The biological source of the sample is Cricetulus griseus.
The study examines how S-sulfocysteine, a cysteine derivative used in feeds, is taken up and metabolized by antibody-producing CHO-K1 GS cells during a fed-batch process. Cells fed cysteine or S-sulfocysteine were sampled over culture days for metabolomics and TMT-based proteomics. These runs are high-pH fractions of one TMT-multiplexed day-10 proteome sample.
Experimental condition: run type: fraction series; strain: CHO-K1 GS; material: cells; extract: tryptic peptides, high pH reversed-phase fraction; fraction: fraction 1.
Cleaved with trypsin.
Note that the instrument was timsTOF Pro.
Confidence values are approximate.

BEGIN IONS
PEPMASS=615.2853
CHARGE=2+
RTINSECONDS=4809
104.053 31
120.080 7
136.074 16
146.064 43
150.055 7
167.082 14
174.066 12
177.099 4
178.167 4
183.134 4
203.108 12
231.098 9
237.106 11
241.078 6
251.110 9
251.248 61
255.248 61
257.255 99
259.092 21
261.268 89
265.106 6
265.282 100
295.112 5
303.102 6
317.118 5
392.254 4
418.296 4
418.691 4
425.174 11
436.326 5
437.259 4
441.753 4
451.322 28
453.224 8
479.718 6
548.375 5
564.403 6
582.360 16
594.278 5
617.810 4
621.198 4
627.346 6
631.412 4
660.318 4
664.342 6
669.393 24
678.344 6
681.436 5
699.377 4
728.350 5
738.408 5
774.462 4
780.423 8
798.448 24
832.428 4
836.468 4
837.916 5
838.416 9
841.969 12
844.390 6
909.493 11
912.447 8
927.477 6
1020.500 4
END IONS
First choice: (ac)-MEEESMK(tmtpro)
Chance of being right: 0.99
PTMs: acetylation on the N-terminus and a TMTpro tag on K7 | Error: -6.5 ppm | Cleavages seen: 5 of 6 | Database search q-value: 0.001 | Species: Cricetulus griseus | Residues the ladder does not order: M1-E2
Fragment annotation: 451.32 -> y1 +K(tmtpro) | 582.36 -> y2 +M | 669.39 -> y3 +S | 798.45 -> y4 +E | 927.48 -> y5 +E | 303.10 -> b2 +(ac)-ME | 780.42 -> y4-H2O | 146.06 -> a1 | 104.05 -> imm M